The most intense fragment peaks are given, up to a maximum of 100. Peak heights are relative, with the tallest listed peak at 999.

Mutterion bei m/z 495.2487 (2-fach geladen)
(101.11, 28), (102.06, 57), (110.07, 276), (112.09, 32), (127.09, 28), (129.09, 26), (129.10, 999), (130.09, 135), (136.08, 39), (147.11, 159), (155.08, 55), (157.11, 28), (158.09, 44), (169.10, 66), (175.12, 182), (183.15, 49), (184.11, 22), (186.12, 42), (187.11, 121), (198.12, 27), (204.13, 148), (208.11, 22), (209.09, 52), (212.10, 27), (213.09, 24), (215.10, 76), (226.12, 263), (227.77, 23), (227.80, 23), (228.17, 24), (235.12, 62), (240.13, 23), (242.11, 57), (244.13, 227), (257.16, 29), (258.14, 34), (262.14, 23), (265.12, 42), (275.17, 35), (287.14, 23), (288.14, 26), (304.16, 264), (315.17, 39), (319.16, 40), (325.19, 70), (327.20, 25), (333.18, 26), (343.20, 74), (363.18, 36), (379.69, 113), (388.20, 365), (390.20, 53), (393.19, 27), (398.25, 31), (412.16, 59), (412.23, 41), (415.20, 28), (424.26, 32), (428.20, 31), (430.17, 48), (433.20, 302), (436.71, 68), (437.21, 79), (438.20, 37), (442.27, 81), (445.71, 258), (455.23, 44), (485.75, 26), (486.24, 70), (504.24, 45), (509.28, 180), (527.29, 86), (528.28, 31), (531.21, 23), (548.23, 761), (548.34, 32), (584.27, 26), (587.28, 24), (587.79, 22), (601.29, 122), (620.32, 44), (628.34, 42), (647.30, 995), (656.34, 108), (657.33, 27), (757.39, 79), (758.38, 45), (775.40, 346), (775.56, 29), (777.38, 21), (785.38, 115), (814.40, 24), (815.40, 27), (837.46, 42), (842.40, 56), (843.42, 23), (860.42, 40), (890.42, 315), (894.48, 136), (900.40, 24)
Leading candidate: VDKVDEER
Probability: 99%
Mods: none
Chemical formula: C40H68N12O17
Monoisotopic mass: 988.4825 Da
Intensity explained: 52%
Protein match: Troponin I, cardiac muscle (Tnni3, P48787)
Residues: 105-112
Protein's organism: Mus musculus
Order not fixed by the main ion series: none
Assignments:
y5 647.30
y4 548.23
y6²⁺ 388.20
y6 775.40
y7 890.42
y3 433.20
y2 304.16
y7²⁺ 445.71
internal-DK 244.13
y1 175.12
a2 187.11
y6-NH3²⁺ 379.69
b4 442.27
y7-NH3²⁺ 437.21
y6-H2O 757.39
b2 215.10
b3 343.20
precursor-H2O²⁺ 486.24
b3-H2O 325.19
y7-H2O²⁺ 436.71
imm. E 102.06
y1-NH3 158.09
imm. R-NH3 112.09
b4-H2O 424.26
y3-H2O 415.20
y1-H2O 157.11
imm. K 101.11
internal-KV 228.17
y2-NH3 287.14
y4-NH3 531.21
Probably co-isolated: RQLEEEGK (2+, m/z 494.76): y1 147.11, y2 204.13, y3 333.18, b3 398.25, b4 527.29, b5 656.34, b6 785.38, b7 842.40

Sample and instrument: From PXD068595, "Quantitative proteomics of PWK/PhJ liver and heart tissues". The biological material was derived from Mus musculus. Experimental condition: strain: PWK/PhJ; material: heart. Proteolysis: trypsin. Tandem mass spectra were obtained on Orbitrap Exploris 480 by means of HCD fragmentation.